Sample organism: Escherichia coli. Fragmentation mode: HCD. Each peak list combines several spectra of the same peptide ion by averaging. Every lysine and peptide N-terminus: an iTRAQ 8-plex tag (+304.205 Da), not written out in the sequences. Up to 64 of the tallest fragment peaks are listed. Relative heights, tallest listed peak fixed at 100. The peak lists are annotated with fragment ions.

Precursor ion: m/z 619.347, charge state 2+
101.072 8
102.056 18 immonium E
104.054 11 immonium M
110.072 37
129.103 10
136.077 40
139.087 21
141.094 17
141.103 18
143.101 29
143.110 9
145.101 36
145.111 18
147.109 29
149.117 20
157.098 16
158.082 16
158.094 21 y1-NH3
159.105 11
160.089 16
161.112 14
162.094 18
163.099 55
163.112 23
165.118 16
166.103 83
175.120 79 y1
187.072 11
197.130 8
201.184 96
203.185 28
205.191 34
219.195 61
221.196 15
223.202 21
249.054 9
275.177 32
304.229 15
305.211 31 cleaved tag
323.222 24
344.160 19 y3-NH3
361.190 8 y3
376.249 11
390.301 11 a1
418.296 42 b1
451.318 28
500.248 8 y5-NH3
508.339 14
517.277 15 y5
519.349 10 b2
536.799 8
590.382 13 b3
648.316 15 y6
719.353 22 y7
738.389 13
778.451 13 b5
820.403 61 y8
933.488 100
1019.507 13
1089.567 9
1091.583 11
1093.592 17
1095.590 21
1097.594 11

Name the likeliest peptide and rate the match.
LTAMGVGER
Assignment confidence: 99%